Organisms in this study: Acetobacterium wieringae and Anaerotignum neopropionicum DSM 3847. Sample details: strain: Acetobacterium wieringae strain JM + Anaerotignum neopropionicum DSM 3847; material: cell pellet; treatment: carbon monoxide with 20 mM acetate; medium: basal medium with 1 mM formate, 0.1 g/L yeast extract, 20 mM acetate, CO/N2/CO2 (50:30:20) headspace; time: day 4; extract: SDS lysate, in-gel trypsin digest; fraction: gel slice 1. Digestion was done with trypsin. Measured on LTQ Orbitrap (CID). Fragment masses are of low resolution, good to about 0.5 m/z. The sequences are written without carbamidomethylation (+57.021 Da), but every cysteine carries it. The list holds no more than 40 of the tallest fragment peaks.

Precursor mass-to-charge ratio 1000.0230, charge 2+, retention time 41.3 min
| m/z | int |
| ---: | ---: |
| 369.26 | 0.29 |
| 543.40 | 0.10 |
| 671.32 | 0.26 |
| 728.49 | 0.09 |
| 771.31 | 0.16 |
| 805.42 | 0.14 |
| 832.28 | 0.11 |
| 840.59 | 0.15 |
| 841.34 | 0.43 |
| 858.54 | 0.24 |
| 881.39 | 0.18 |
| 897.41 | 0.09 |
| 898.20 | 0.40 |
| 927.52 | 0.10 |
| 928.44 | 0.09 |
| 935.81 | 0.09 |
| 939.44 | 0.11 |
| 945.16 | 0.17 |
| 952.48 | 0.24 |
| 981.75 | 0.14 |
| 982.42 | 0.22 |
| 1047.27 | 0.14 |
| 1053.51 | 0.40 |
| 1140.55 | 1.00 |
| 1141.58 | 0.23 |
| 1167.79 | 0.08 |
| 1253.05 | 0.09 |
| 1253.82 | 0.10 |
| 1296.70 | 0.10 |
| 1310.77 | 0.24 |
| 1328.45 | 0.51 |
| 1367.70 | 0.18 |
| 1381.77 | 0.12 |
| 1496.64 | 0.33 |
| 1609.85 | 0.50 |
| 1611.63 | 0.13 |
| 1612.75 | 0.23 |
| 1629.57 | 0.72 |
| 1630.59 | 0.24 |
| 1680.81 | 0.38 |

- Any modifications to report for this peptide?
  None to report.

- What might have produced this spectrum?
  KALVMQPLASQEAEIANW
Confidence: 0.99

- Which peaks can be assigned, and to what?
  543.40 = b5 | 671.32 = b6 | 805.42 = b15++ | 832.28 = y7 | 841.34 = b16++ | 881.39 = b8 | 898.20 = b17++ | 952.48 = b9 | 1047.27 = y9 | 1167.79 = b11 | 1296.70 = b12 | 1328.45 = y12 | 1367.70 = b13 | 1496.64 = b14 | 1609.85 = b15 | 1680.81 = b16